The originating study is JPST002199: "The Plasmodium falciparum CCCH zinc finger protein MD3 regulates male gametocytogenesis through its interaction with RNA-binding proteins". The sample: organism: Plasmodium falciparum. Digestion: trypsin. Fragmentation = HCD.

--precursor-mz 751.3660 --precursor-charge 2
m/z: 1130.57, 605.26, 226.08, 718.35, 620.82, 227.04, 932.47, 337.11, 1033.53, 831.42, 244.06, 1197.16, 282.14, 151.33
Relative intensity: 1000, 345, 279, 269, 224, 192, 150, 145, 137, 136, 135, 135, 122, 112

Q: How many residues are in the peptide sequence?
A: A total of 13 residues.

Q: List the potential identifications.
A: ENQPTTLLSNNDR (0.99)

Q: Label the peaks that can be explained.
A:
605.26 → y5
718.35 → y6
831.42 → y7
932.47 → y8
1033.53 → y9
1130.57 → y10
620.82 → y11-H2O^2+
226.08 → b2-H2O